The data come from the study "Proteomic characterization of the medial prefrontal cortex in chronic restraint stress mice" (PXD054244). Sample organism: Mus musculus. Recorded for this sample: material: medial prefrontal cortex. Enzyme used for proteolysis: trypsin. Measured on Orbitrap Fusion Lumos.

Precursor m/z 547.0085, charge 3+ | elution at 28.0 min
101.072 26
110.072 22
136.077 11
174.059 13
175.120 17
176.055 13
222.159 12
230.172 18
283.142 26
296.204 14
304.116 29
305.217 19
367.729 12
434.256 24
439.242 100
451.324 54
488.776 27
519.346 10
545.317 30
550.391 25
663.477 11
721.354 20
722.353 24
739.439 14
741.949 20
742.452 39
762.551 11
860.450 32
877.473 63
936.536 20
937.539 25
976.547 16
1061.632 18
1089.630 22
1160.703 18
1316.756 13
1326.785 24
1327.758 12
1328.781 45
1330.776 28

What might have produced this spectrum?
(tmtpro)-RATEDVLVK(tmtpro) [0.99]

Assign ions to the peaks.
tag ion = 305.217; b_5^2 = 439.242; y_1 = 451.324; b_6^2 = 488.776; b_7^2 = 545.317; y_2 = 550.391; y_3 = 663.477; y_4 = 762.551; b_5-17 = 860.450; b_5 = 877.473; b_6 = 976.547; a_7 = 1061.632; b_7 = 1089.630; y_8-18 = 1160.703

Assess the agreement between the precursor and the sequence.
The m/z should be 547.0060 in theory, so the error is +4.6 ppm.

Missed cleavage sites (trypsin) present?
Yes; the enzyme missed 1, after R1.

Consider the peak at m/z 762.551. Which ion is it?
The ion at m/z 762.551 is y_4, corresponding to the last 4 residues (VLVK), charge 1+.

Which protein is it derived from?
Calsyntenin-1 (Clstn1, Q9EPL2), residues 246 to 254.